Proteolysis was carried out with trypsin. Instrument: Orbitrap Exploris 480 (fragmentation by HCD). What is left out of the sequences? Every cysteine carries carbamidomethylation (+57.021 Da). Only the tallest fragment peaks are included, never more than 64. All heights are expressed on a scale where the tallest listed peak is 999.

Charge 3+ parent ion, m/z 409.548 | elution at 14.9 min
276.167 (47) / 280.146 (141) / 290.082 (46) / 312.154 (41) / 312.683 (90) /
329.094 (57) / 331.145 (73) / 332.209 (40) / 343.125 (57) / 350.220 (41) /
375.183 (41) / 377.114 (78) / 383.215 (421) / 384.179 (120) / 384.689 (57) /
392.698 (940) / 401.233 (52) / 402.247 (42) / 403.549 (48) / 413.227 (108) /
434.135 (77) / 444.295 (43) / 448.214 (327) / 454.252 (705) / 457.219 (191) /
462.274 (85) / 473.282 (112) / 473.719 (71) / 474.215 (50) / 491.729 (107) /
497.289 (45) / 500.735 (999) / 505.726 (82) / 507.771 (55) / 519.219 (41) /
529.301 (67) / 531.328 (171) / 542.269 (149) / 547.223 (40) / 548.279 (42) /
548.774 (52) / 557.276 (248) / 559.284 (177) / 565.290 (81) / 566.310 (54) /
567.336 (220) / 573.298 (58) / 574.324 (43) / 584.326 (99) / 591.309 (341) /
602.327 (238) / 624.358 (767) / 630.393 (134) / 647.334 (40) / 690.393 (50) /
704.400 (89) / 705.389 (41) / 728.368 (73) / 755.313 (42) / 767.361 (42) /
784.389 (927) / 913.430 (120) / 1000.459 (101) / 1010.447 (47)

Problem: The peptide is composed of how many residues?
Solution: The peptide is 11 residues long.

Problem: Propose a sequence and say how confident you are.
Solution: LLSECGLAHAR [99%]

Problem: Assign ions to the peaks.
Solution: 290.082 [int EC], 312.683 [y6^2], 331.145 [int CGL], 377.114 [int SEC], 383.215 [y3], 392.698 [y7^2], 403.549 [precursor-H2O^3], 434.135 [int SECG], 448.214 [y8-H2O^2], 454.252 [y4], 457.219 [y8^2], 491.729 [y9-H2O^2], 500.735 [y9^2], 557.276 [y10^2], 567.336 [y5], 624.358 [y6], 767.361 [y7-NH3], 784.389 [y7], 913.430 [y8], 1000.459 [y9]
Probably mixed in: HVLFSVEHTR (3+), giving 276.167 [y2], 350.220 [b3], 413.227 [y3], 497.289 [b4], 542.269 [y4], 728.368 [y6]